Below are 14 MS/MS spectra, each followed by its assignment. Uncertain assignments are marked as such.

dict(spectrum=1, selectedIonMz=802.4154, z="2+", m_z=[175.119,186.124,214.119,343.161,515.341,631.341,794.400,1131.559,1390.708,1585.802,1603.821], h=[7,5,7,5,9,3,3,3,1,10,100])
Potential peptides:
- NVELGTC[Carbamidomethyl]VTDAIRR (90%)
Calculated monoisotopic mass: 1602.8148 Da
Mass error: +0.9 ppm
Intensity explained: 91%
Protein: Luciferase-like monooxygenase family protein (NVIE_015060, A0A060HKE5)
Species: Nitrososphaera viennensis
Assigned peaks:
175.12 → y(1)
186.12 → a(2)
214.12 → b(2)
343.16 → b(3)
515.34 → y(4)
631.34 → y(11)²⁺
1131.56 → y(10)-NH3
1390.71 → y(12)
1603.82 → precursor

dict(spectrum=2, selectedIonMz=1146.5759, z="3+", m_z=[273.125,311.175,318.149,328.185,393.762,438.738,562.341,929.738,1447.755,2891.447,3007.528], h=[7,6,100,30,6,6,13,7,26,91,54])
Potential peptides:
- SMVIDPFGTVLLDMGQREGMEIVELDMGKVK (60%)
Assigned peaks:
318.15 → b(3)
328.19 → internal VID
562.34 → y(5)
3007.53 → y(27)

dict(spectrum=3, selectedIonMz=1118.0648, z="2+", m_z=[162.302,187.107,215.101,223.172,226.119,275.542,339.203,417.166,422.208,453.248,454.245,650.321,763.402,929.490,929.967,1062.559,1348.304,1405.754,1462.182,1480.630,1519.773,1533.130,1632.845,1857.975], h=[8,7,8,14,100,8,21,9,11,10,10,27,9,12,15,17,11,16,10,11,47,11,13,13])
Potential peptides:
- DVYPQINETLEAVILDGSMK (90%)
Calculated monoisotopic mass: 2234.1141 Da
Mass error: +0.4 ppm
Intensity explained: 47%
Protein: DNA primase DnaG (dnaG, A0A060HGP2)
Species: Nitrososphaera viennensis
Assigned peaks:
187.11 → a(2)
215.10 → b(2)
339.20 → internal PQI
422.21 → y(4)
453.25 → internal PQIN
650.32 → y(6)
763.40 → y(7)
929.49 → y(17)²⁺
1062.56 → y(10)
1519.77 → y(14)
1632.85 → y(15)
1857.98 → y(17)

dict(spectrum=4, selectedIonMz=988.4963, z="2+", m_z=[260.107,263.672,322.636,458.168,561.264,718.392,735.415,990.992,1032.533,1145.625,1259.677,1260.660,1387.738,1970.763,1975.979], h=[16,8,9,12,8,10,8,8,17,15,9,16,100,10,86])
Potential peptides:
- VC[Carbamidomethyl]SELGANLNTVENTARK (90%)
Calculated monoisotopic mass: 1974.9793 Da
Mass error: -0.6 ppm
Intensity explained: 54%
Protein: Putative threonyl/alanyl tRNA ligase second additional domain protein (NVIE_014190, A0A060HGA1)
Species: Nitrososphaera viennensis
Assigned peaks:
260.11 → b(2)
458.17 → b(4)-H2O
718.39 → y(6)
1032.53 → y(9)
1145.63 → y(10)
1259.68 → y(11)
1387.74 → y(13)

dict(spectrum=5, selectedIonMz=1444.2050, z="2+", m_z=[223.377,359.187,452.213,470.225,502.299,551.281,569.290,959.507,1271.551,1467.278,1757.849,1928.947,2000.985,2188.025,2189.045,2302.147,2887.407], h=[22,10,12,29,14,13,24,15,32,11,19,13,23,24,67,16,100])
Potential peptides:
- ESGLTVLGMATAFEDYDKNTLENLQK (60%)
Assigned peaks:
470.23 → b(5)-H2O
502.30 → y(4)
569.29 → b(6)-H2O
959.51 → y(8)
1928.95 → y(16)
2188.03 → y(19)
2887.41 → precursor

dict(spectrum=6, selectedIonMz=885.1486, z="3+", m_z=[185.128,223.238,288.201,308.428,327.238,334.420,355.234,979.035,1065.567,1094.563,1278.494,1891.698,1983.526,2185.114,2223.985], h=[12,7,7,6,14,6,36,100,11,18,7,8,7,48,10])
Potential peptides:
- LALGIGGDPINGTNLIEAFDLIRDR (60%)
Assigned peaks:
185.13 → b(2)
327.24 → a(4)
355.23 → b(4)
979.04 → y(17)²⁺

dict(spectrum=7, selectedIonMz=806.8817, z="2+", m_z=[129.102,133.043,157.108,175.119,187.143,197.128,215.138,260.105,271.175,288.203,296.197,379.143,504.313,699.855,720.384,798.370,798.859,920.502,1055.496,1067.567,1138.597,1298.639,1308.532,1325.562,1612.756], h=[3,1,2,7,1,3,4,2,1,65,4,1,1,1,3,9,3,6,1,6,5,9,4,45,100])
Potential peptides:
- RNGTEYGMAVMDIR (60%)
Assigned peaks:
157.11 → y(1)-H2O
175.12 → y(1)
260.11 → internal GMA
271.18 → y(2)-NH3
288.20 → y(2)
798.37 → precursor-NH3²⁺
1055.50 → y(9)
1308.53 → b(12)-NH3
1325.56 → b(12)
1612.76 → precursor

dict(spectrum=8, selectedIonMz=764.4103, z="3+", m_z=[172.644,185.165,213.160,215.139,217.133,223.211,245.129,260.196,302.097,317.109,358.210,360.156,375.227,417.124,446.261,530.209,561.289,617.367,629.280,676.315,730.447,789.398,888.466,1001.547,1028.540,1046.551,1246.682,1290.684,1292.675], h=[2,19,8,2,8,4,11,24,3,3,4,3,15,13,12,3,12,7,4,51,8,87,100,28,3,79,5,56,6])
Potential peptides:
- KFVLELGGSDPFIVLDDADLK (99%)
Calculated monoisotopic mass: 2290.2097 Da
Mass error: -0.3 ppm
Intensity explained: 95%
Protein: Succinate-semialdehyde dehydrogenase (gabD, A0A060HQR8)
Species: Nitrososphaera viennensis
Assigned peaks:
185.17 → internal VL-CO
213.16 → internal VL
217.13 → internal PF-CO
245.13 → internal PF
260.20 → y(2)
302.10 → internal DDA
317.11 → internal GGSD
358.21 → b(3)-NH3
360.16 → internal DPF
375.23 → y(3)
417.12 → internal DDAD
446.26 → y(4)
561.29 → y(5)
617.37 → b(5)
676.32 → y(6)
730.45 → b(6)
789.40 → y(7)
888.47 → y(8)
1001.55 → y(9)
1028.54 → b(10)-H2O
1046.55 → b(10)
1290.68 → b(12)

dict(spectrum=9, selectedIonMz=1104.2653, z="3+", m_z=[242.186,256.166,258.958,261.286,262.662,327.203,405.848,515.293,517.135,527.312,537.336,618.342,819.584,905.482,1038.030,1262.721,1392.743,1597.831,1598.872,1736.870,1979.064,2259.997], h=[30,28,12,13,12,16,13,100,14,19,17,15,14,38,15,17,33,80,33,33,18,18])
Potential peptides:
- IKVADGPAANVAQVLKDTGAEMLLNYLPVGSR (60%)
Assigned peaks:
242.19 → b(2)
515.29 → y(5)
527.31 → b(5)
618.34 → b(13)²⁺
905.48 → y(8)
1392.74 → y(27)²⁺

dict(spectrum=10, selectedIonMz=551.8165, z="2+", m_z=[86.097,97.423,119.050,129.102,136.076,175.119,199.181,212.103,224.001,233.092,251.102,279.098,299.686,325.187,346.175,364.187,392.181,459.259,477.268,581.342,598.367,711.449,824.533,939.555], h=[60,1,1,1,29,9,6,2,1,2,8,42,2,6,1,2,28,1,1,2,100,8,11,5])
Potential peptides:
- YDLIPNIVR (99%)
Calculated monoisotopic mass: 1101.6182 Da
Mass error: +0.2 ppm
Intensity explained: 95%
Protein: LemA family protein (NVIE_017520, A0A060HLB9)
Species: Nitrososphaera viennensis
Assigned peaks:
86.10 → imm(L/I)
136.08 → imm(Y)
175.12 → y(1)
212.10 → internal PN
251.10 → a(2)
279.10 → b(2)
299.69 → y(5)²⁺
325.19 → internal IPN
364.19 → a(3)
392.18 → b(3)
581.34 → y(5)-NH3
598.37 → y(5)
711.45 → y(6)
824.53 → y(7)
939.56 → y(8)

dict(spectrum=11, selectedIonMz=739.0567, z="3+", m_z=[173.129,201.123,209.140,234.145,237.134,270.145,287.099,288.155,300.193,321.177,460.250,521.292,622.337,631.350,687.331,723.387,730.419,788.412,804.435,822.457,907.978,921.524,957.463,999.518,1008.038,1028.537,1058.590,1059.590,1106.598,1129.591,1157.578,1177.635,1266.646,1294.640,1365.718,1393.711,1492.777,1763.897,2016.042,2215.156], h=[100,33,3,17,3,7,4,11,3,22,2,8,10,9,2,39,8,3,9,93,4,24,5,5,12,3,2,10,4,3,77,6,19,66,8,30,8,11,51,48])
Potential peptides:
- SISINDRELEHVVTTSLSSK (99%)
Calculated monoisotopic mass: 2214.1492 Da
Mass error: -0.4 ppm
Intensity explained: 84%
Protein: Putative chaperonin Hsp60/Cpn60/TCP-1 (NVIE_014730, A0A060HGG3)
Species: Nitrososphaera viennensis
Assigned peaks:
173.13 → a(2)
201.12 → b(2)
209.14 → internal HV-CO
234.15 → y(2)
237.13 → internal HV
270.15 → b(3)-H2O
288.16 → b(3)
300.19 → internal VVT
321.18 → y(3)
521.29 → y(5)
622.34 → y(6)
723.39 → y(7)
788.41 → b(14)-H2O²⁺
822.46 → y(8)
921.52 → y(9)
999.52 → y(18)-NH3²⁺
1028.54 → b(9)
1058.59 → y(10)
1129.59 → a(10)
1157.58 → b(10)
1266.65 → a(11)
1294.64 → b(11)
1365.72 → a(12)
1393.71 → b(12)
1492.78 → b(13)
1763.90 → b(16)-H2O
2215.16 → precursor

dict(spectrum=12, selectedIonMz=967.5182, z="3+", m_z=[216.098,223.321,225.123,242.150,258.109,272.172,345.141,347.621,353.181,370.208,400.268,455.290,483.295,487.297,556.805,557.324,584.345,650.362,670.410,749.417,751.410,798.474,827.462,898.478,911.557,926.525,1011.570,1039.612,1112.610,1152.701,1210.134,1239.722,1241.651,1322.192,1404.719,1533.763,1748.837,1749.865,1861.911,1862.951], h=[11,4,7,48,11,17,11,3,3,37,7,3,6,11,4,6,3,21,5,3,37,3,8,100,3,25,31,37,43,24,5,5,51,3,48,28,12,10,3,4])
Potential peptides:
- IQQITKDVILSQEYETIFTYSKPR (99%)
Calculated monoisotopic mass: 2899.5331 Da
Mass error: -0.1 ppm
Intensity explained: 93%
Protein: PRC-barrel domain-containing protein (NVIE_018990, A0A060HKY9)
Species: Nitrososphaera viennensis
Assigned peaks:
216.10 → internal SQ
225.12 → b(2)-NH3
242.15 → b(2)
258.11 → internal QE
272.17 → y(2)
345.14 → internal SQE
353.18 → b(3)-NH3
370.21 → b(3)
400.27 → y(3)
483.30 → b(4)
487.30 → y(4)
556.81 → y(9)²⁺
584.35 → b(5)
650.36 → y(5)
751.41 → y(6)
827.46 → b(7)
898.48 → y(7)
926.53 → b(8)
1011.57 → y(8)
1039.61 → b(9)
1112.61 → y(9)
1152.70 → b(10)
1239.72 → b(11)
1241.65 → y(10)
1404.72 → y(11)
1533.76 → y(12)
1748.84 → y(14)
1861.91 → y(15)

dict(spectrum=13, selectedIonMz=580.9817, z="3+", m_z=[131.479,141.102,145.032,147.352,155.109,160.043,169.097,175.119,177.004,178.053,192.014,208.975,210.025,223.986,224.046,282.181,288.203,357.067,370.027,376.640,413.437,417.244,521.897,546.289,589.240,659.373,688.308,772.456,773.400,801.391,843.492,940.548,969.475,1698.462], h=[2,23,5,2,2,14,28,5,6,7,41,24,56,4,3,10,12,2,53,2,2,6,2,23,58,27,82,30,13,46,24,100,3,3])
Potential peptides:
- GRMEDVIPALIEELR (99%)
Calculated monoisotopic mass: 1739.9240 Da
Mass error: -0.4 ppm
Intensity explained: 68%
Protein: Putative electron transfer flavoprotein, subunit alpha (etfA, A0A060HFD4)
Species: Nitrososphaera viennensis
Assigned peaks:
141.10 → internal PA-CO
169.10 → internal PA
175.12 → y(1)
282.18 → internal IPA
288.20 → y(2)
417.24 → y(3)
546.29 → y(4)
589.24 → b(5)
659.37 → y(5)
688.31 → b(6)
772.46 → y(6)
773.40 → a(7)
801.39 → b(7)
843.49 → y(7)
940.55 → y(8)
969.48 → b(9)

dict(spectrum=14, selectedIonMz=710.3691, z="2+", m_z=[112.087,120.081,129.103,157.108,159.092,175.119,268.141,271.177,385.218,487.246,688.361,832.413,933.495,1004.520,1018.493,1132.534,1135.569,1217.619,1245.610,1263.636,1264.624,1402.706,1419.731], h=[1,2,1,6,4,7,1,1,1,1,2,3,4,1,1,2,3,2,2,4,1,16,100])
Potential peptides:
- RQMAPTFWNIR (99%)
Calculated monoisotopic mass: 1418.7241 Da
Mass error: -0.3 ppm
Intensity explained: 88%
Protein: Small ribosomal subunit protein eS4 (rps4e, A0A060HNA0)
Species: Nitrososphaera viennensis
Assigned peaks:
112.09 → imm(R-NH3)
120.08 → imm(F)
157.11 → y(1)-H2O
159.09 → imm(W)
175.12 → y(1)
268.14 → b(2)-NH3
271.18 → y(2)-NH3
385.22 → y(3)-NH3
487.25 → b(4)
832.41 → b(7)
933.50 → y(7)
1004.52 → y(8)
1018.49 → b(8)
1132.53 → b(9)
1135.57 → y(9)
1217.62 → a(10)
1245.61 → b(10)
1263.64 → y(10)
1419.73 → precursor

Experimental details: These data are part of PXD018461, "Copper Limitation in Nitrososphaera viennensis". The sample was sourced from Nitrososphaera viennensis EN76. The peptides result from digestion with trypsin. MS instrument: Q Exactive Plus. The peak lists were processed by MaxQuant, which moves fragments of known charge to their 1+ m/z.